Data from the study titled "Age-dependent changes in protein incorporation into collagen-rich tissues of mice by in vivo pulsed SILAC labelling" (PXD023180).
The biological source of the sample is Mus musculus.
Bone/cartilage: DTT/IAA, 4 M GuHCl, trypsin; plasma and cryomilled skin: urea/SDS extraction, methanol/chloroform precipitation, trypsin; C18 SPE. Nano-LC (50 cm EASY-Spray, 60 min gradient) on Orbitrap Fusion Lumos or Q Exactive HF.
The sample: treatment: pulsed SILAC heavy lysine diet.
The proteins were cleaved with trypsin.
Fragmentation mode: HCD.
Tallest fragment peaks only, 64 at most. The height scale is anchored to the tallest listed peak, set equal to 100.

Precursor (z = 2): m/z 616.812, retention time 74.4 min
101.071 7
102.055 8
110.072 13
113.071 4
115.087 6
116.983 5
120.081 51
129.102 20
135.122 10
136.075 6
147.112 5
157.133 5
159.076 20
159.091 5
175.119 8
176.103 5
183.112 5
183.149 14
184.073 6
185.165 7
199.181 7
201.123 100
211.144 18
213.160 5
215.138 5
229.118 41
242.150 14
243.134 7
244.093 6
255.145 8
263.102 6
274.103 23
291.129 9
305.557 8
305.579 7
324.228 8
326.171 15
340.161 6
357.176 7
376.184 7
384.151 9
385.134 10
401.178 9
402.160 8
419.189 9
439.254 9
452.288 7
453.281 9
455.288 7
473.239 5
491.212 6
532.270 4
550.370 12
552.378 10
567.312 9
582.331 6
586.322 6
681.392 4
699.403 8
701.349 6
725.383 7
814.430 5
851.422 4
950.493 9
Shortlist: {"DLFDPIIQDR(+0.98)": "90%"}
PTMs: citrullination on R10
Formula: C55H85N13O19
Monoisotopic mass: 1231.6085 Da
Share of listed intensity explained: 63%
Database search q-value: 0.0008
Protein: Creatine kinase M-type (Ckm, P07310)
Residues: 87-96
Organism: Mus musculus
Observed mass: 1231.609 Da
Order taken from the database: D1-L2, P5-I6
Annotated peaks: immonium Q 101.071; immonium F 120.081; y1-NH3 159.076; y1 176.103; int(PI-CO) 183.149; a2 201.123; int(PI) 211.144; b2 229.118; int(IQ) 242.150; int(QD) 244.093; int(FD) 263.102; y2-NH3 274.103; y2 291.129; int(PII) 324.228; int(DPI) 326.171; int(IQD) 357.176; b3 376.184; y3-H2O 401.178; y3-NH3 402.160; y3 419.189; int(DPII) 439.254; int(PIIQ) 452.288; int(LFDP) 473.239; b4 491.212; y4 532.270; int(PIIQD) 567.312; b6 701.349; y6-NH3 725.383; b7 814.430